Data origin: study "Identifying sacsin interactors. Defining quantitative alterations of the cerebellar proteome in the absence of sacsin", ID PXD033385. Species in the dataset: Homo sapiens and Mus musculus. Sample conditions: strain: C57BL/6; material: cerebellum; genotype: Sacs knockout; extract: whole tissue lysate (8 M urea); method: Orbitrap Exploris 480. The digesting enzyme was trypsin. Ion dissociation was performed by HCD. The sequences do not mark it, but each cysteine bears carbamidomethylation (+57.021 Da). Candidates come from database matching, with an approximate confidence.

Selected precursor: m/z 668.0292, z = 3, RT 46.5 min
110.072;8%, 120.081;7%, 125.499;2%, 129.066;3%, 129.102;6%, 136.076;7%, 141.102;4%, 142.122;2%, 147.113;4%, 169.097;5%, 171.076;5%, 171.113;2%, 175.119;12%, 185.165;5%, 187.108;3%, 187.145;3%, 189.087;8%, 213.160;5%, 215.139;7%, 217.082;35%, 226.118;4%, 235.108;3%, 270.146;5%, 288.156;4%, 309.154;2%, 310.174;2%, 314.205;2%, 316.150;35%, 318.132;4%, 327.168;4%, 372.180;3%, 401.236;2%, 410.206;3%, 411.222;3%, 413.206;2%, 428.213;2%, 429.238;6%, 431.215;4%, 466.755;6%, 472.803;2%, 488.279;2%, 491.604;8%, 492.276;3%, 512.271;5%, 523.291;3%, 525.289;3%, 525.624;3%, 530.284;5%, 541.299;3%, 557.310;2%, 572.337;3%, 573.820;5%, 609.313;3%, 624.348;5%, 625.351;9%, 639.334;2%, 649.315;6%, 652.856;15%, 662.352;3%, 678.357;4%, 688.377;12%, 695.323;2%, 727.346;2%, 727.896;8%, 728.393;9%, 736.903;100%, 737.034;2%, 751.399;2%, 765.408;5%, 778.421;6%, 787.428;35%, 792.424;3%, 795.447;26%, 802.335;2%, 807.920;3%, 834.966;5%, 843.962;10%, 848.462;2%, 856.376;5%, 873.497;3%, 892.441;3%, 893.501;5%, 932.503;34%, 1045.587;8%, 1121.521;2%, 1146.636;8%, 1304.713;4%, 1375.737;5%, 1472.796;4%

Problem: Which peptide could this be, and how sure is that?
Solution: TDVLTPAGTTIHGLHALER, 99%

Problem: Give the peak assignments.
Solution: 110.072 (Imm-H), 129.066 (internal AG), 141.102 (internal PA-CO), 169.097 (internal PA), 171.113 (internal GL), 175.119 (y1), 185.165 (internal VL-CO), 187.145 (internal LT-CO), 189.087 (a2), 213.160 (internal VL), 215.139 (internal LT), 217.082 (b2), 226.118 (internal PAG), 270.146 (internal TPA), 288.156 (a3), 314.205 (internal VLT), 316.150 (b3), 327.168 (internal TPAG), 401.236 (a4), 411.222 (b4-H2O), 428.213 (internal PAGTT), 429.238 (b4), 466.755 (y8++), 488.279 (y4), 512.271 (b5-H2O), 523.291 (y9++), 530.284 (b5), 541.299 (internal PAGTTI), 573.820 (y10++), 624.348 (y11++), 625.351 (y5), 652.856 (y12++), 662.352 (p-NH3+++), 688.377 (y13++), 727.896 (y14-H2O++), 728.393 (y14-NH3++), 736.903 (y14++), 778.421 (y7-NH3), 787.428 (y15++), 795.447 (y7), 834.966 (y16-H2O++), 843.962 (y16++), 893.501 (y17++), 932.503 (y8), 1045.587 (y9), 1146.636 (y10), 1304.713 (y12), 1375.737 (y13), 1472.796 (y14)

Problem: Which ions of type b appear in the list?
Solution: b2, b3, b4 and b5.

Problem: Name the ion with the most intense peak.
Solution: Assignment for m/z 736.903: y14++, i.e. the last 14 residues (PAGTTIHGLHALER), charge 2+.

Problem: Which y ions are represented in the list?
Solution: y1, y4, y5, y7, y8, y9, y10, y11, y12, y13, y14, y15, y16 and y17.